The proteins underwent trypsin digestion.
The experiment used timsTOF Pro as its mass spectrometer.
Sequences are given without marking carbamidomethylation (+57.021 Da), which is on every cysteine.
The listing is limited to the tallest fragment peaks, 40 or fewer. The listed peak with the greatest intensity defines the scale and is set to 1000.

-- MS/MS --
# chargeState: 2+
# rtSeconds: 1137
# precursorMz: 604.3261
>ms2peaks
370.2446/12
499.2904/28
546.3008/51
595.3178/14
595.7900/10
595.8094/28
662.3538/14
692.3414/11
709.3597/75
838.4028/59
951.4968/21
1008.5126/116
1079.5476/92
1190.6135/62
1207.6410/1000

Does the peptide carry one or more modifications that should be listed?
Negative.

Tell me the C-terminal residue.
That is arginine (R).

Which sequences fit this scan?
KAGLEYGQVSR [99%]

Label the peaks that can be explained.
ion	m/z
y5	546.3008
y6	709.3597
y7	838.4028
y8	951.4968
y9	1008.5126
y10	1079.5476
b4	370.2446
b5	499.2904
b6	662.3538
y6-NH3	692.3414
p-H2O²⁺	595.3178
p-NH3²⁺	595.8094
p	1207.6410

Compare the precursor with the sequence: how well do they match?
Expected m/z 604.3251; deviation +1.6 ppm.